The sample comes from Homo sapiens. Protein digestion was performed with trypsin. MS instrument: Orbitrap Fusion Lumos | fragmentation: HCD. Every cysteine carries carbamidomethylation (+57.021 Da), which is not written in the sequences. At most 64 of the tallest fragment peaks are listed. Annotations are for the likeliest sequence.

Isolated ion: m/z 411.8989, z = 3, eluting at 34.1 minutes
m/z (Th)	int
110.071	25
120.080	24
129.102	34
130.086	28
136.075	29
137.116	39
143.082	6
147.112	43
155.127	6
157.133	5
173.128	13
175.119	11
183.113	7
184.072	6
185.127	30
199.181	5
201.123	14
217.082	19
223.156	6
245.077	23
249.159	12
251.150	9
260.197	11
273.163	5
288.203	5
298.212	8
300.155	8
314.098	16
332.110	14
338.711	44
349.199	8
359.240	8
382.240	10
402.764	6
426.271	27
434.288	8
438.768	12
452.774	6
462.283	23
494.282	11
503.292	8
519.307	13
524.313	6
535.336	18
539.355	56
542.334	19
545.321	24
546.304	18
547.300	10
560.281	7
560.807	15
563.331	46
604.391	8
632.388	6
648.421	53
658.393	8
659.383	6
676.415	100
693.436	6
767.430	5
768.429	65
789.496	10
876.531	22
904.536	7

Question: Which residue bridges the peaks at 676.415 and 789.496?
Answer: The difference is 113.081, which corresponds to leucine or isoleucine (L/I), residue mass 113.084.

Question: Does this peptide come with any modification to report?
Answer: Yes, it carries a heavy SILAC label on R10.

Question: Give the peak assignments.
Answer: y1 185.127, y2 298.212, y3 426.271, y4 539.355, y5 676.415, y5^2 338.711, y6 789.496, y7 876.531, y7^2 438.768, y8^2 503.292, y9^2 560.807, y5-17 659.383, y8-18^2 494.282, a2 201.123, internal DES-18 314.098, internal DES 332.110, immonium H 110.071

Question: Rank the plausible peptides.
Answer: IDESIHLQLR[Label:13C(6)15N(4)] 99%